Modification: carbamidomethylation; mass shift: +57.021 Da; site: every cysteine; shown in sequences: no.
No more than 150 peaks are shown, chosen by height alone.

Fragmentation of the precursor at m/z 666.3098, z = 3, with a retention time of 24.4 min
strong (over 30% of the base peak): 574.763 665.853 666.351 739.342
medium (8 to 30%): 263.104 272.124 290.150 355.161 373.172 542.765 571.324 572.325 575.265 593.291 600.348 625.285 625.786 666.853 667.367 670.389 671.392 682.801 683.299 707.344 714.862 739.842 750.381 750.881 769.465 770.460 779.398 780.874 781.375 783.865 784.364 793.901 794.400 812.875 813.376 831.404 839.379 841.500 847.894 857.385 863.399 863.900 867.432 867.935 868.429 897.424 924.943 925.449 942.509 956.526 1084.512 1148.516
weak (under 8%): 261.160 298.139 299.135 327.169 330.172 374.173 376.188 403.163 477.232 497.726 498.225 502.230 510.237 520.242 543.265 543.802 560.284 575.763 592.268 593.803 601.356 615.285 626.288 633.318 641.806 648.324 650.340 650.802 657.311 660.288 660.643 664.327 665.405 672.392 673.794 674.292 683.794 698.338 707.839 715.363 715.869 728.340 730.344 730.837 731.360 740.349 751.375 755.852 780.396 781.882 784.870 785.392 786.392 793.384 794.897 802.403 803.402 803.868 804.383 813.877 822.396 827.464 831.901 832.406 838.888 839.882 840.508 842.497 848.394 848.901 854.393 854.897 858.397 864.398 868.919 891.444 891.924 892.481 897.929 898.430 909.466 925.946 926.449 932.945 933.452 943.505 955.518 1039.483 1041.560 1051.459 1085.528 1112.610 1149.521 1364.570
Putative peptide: GDVTFLDTPGHEAFTSM[Oxidation]R [0.99]
Calculated mass: 1995.8996 Da
Error: +4.0 ppm
Bonds covered: 12 of 17
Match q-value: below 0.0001
Source protein: Translation initiation factor IF-2 (infB, Q1DAM6)
Location: 619-636
Ions assigned: y10^2 (574.763), y13^2 (739.342), y14^2 (812.875), y15^2 (863.399), y11^2 (625.285), y15^2 iso1 (863.900), y14^2 iso1 (813.376), y13^2 iso1 (739.842), y12^2 (682.801), y10^2 iso1 (575.265), y10 (1148.516), b4 (373.172), b4-H2O (355.161), b3 (272.124), y7-H2O (839.379), y14-CH4SO^2 (780.874), y13-CH4SO^2 (707.344), y10-CH4SO^2 (542.765), y11-CH4SO^2 (593.291), y11^2 iso1 (625.786), y10-CH4SO (1084.512), y14-CH4SO^2 iso1 (781.375), y15-CH4SO^2 (831.404), y7 (857.385), y12^2 iso1 (683.299), y14^2 iso2 (813.877), y12-H2O^2 (673.794), y8^2 (497.726), y5 (657.311), y6 (728.340), y13^2 iso2 (740.349), y12-CH4SO^2 (650.802), y12-H2O^2 iso1 (674.292), y15-CH4SO^2 iso1 (831.901), b5-H2O (502.230), y7-CH4SO (793.384), y15^2 iso2 (864.398), y10 iso1 (1149.521), b7-H2O (730.344), y8^2 iso1 (498.225), y15-H2O^2 (854.393), b6 (633.318), y10-CH4SO^2 iso1 (543.265), y15-H2O^2 iso1 (854.897), FLD internal (376.188), precursor-NH3^3 (660.643), y14-H2O^2 (803.868), y13-CH4SO^2 iso1 (707.839), y10^2 iso2 (575.763), b5 (520.242), TFLD internal (477.232), y4 (510.237), y15-CH4SO^2 iso2 (832.406), y11^2 iso2 (626.288), y14-CH4SO^2 iso2 (781.882), b4 iso1 (374.173), y9 (1051.459)

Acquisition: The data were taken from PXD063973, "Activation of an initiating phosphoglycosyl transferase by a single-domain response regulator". The sample is from Myxococcus xanthus DK 1622. Experimental condition: strain: DK1622 background; material: cells. Enzyme: trypsin. For these measurements the instrument was Orbitrap Exploris 480 and fragmentation was done by HCD.